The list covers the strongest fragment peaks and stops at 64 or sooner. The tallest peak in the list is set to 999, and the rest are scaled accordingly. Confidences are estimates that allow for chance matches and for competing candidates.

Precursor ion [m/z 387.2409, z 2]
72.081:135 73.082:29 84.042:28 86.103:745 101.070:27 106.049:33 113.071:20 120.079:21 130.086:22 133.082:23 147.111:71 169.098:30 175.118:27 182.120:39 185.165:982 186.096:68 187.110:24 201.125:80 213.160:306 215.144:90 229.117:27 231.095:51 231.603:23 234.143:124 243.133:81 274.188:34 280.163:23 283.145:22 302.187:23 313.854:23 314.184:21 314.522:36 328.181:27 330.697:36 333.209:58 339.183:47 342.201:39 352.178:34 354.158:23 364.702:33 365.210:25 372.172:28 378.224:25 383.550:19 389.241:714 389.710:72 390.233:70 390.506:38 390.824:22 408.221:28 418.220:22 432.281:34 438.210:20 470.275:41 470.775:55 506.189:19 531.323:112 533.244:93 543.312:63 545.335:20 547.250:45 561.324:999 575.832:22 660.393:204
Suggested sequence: LVEVVSK (confidence 0.99)
Modifications: none
Monoisotopic mass: 772.4695 Da
Precursor error: -2.9 ppm
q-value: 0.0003
From protein: DNA-directed RNA polymerase subunit alpha (rpoA, G4STJ4)
Position in protein: 13-19
Protein's organism: Methylotuvimicrobium alcaliphilum
Residues whose order the peaks leave open: none
Explained peaks:
y1	147.111
y2	234.143
y3	333.209
y4	432.281
y5	561.324
y6	660.393
y6(2+)	330.697
b2	213.160
b3	342.201
y1-NH3	130.086
y5-H2O	543.312
a2	185.165
VE internal	229.117
V immonium	72.081

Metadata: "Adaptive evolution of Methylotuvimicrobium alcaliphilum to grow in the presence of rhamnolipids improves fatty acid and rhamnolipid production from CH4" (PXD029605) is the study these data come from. Taxonomy: Methylotuvimicrobium alcaliphilum 20Z. The sample: material: cells; medium: Pi medium with methane. Cleavage enzyme: trypsin. Spectrometer: 6550 iFunnel Q-TOF LC/MS.